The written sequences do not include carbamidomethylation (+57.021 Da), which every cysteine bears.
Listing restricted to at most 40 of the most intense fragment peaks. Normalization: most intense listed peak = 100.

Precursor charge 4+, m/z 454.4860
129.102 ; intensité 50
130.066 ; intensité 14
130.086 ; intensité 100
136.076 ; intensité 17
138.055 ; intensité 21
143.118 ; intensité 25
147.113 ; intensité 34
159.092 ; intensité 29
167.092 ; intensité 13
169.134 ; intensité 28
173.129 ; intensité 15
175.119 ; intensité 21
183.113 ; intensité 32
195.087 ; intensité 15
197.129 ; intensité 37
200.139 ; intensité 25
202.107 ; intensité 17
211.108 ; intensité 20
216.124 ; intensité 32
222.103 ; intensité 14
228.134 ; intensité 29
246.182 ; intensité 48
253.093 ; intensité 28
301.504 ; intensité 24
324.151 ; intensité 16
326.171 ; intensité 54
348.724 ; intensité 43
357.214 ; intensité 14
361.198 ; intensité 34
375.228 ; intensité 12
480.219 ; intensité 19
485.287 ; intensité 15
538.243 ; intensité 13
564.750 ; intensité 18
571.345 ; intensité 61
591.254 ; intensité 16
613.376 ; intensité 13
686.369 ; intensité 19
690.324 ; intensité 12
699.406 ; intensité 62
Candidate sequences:
#1 VQVAGHDVWHDPVEVK 90%
Theoretical neutral mass: 1813.9111 Da | Error: +2.1 ppm | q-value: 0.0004 | Residues whose order the peaks leave open: V1-Q2, V3-H10, P12-V13
Ions assigned:
129.102 ; intensité 50 y1-H2O+
130.066 ; intensité 14 ?
130.086 ; intensité 100 y1-NH3+
136.076 ; intensité 17 ?
138.055 ; intensité 21 ?
143.118 ; intensité 25 ?
147.113 ; intensité 34 y1+
159.092 ; intensité 29 imm W
167.092 ; intensité 13 ?
169.134 ; intensité 28 ?
173.129 ; intensité 15 ?
175.119 ; intensité 21 ?
183.113 ; intensité 32 ?
195.087 ; intensité 15 ?
197.129 ; intensité 37 ?
200.139 ; intensité 25 a2+
202.107 ; intensité 17 ?
211.108 ; intensité 20 b2-NH3+
216.124 ; intensité 32 ?
222.103 ; intensité 14 ?
228.134 ; intensité 29 b2+
246.182 ; intensité 48 y2+
253.093 ; intensité 28 ?
301.504 ; intensité 24 ?
324.151 ; intensité 16 ?
326.171 ; intensité 54 internal PVE
348.724 ; intensité 43 ?
357.214 ; intensité 14 y3-H2O+
361.198 ; intensité 34 ?
375.228 ; intensité 12 y3+
480.219 ; intensité 19 ?
485.287 ; intensité 15 ?
538.243 ; intensité 13 internal HDVW
564.750 ; intensité 18 ?
571.345 ; intensité 61 y5+
591.254 ; intensité 16 ?
613.376 ; intensité 13 ?
686.369 ; intensité 19 y6+
690.324 ; intensité 12 b7-NH3+
699.406 ; intensité 62 ?

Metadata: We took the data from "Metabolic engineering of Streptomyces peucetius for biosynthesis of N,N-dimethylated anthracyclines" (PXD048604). The sample was obtained from Streptomyces peucetius subsp. caesius. enzyme=trypsin. MS/MS on Q Exactive HF, fragmentation by HCD.